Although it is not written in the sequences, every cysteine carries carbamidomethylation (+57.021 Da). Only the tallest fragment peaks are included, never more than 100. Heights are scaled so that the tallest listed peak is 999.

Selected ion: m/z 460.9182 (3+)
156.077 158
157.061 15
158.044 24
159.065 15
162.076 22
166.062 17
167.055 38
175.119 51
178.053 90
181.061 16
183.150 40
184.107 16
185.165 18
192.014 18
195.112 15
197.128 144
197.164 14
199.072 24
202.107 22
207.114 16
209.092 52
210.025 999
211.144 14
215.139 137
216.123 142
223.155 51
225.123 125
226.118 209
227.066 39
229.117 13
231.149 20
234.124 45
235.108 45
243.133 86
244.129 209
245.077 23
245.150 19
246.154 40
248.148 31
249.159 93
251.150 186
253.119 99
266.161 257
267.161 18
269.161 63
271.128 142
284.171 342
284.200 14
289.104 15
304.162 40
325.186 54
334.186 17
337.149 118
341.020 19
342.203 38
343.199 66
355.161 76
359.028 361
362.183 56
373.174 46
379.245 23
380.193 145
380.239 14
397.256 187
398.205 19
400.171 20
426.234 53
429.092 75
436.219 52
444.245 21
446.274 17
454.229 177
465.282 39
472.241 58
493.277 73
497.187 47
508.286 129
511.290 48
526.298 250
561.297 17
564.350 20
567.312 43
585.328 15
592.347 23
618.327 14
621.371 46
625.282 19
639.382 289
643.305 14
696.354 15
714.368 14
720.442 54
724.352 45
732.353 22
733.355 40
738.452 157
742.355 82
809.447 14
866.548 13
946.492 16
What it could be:
1. [Formyl]-ELEDKVIELHK [strong]
PTMs: formylation on the N-terminus | Elemental formula: C61H101N15O21 | Share of listed intensity explained: 38% | Bond coverage: 9 of 10 | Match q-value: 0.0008 | Neutral mass: 1379.733 Da
Peak identities:
284.171 y2
397.256 y3
526.298 y4
639.382 y5
738.452 y6
866.548 y7
158.044 b1
271.128 b2
400.171 b3
742.355 b6
266.161 y2-H2O
379.245 y3-H2O
508.286 y4-H2O
621.371 y5-H2O
720.442 y6-H2O
253.119 b2-H2O
497.187 b4-H2O
625.282 b5-H2O
724.352 b6-H2O
243.133 a2
714.368 a6
342.203 internal-VIE
343.199 internal-DKV
355.161 internal-EDK-H2O
362.183 internal-ELH-H2O
373.174 internal-EDK
380.193 internal-ELH
472.241 internal-EDKV
493.277 internal-IELH

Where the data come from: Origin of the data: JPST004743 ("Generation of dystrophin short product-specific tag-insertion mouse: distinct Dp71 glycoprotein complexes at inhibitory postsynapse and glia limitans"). The sample derives from Mus musculus. Digest: trypsin. Recorded with HCD fragmentation (instrument: Q Exactive).